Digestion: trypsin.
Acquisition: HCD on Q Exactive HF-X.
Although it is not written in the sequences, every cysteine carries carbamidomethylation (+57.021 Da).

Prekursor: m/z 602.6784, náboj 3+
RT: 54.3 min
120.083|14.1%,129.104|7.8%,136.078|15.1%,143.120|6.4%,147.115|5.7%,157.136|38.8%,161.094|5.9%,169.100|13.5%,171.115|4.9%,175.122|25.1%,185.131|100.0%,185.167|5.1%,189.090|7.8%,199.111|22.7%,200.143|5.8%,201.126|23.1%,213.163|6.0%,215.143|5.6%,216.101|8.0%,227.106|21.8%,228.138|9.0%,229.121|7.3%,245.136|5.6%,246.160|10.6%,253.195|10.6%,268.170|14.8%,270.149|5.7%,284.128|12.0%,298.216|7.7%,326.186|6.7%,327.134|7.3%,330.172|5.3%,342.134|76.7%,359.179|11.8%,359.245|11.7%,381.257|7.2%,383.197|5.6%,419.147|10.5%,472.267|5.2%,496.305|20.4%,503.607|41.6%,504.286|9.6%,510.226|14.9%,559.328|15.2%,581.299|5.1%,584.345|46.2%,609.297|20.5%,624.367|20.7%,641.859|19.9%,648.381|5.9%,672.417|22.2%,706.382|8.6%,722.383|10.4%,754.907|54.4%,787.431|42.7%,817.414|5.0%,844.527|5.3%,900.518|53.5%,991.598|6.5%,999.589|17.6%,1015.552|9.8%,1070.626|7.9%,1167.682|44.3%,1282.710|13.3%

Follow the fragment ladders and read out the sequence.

The neutral mass of the precursor (m/z 602.6784, 3+) is 1805.013 Da.

y series (read from the C-terminus; start 19.018, water plus a proton):
y1 175.122: +156.104 = R
y2 246.160: +71.038 = A
y3 359.245: +113.085 = L/I
y4 496.305: +137.060 = H
y5 624.367: +128.062 = Q
y6 787.431: +163.064 = Y
y7 900.518: +113.087 = L/I
y8 999.589: +99.071 = V
y9 1070.626: +71.037 = A
y10 1167.682: +97.056 = P
y11 1282.710: +115.028 = D
Gap between the last y ion and the whole peptide (MH+): 523.31 = a gap, left open

Take a proton (1.007) as the start and read the b series from the N-terminus:
b2 185.131: +184.124 = maybe A + L/I; order not shown
b3 298.216: +113.085 = L/I

Across the two ladders, b 298.216 to the complement of y 1282.710: 226.10 = maybe E + P; order not shown

So far the sequence reads (184.124 Da)L(226.10 Da)DPAVLYQHLAR, with masses in place of the unread parts. L = Leu or Ile.

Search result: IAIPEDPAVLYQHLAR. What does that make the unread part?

184.124: IA, 184.121 by calculation
226.10: PE, 226.095 by calculation
Its calculated mass is 1804.984 Da, and the precursor gives 1805.013.

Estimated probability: 0.99
Matched peaks: y1 (175.12) | y2 (246.16) | y3 (359.25) | y4 (496.31) | y5 (624.37) | y6 (787.43) | y7 (900.52) | y8 (999.59) | y9 (1070.63) | y10 (1167.68) | y10 2+ (584.35) | y11 (1282.71) | y11 2+ (641.86) | y12 2+ (706.38) | y13 2+ (754.91) | y13 3+ (503.61) | b2 (185.13) | b3 (298.22) | a2 (157.14) | internal AV-CO (143.12) | internal PA (169.10) | internal AV (171.12) | internal VL-CO (185.17) | internal PE-CO (199.11) | internal VL (213.16) | internal PE (227.11) | internal PAV (268.17) | internal DPA (284.13) | internal PED (342.13) | internal PAVL (381.26) | internal DPAV (383.20) | internal VLYQ (504.29) | internal PEDPA (510.23) | internal PEDPAV (609.30) | imm(Y) (136.08)
Likely interfering peptide: STDDILAEALR, charge 2, m/z 602.32; its peaks: b2 (189.09) | b4 (419.15) | y5 (559.33) | y6 (672.42) | y9 (1015.55)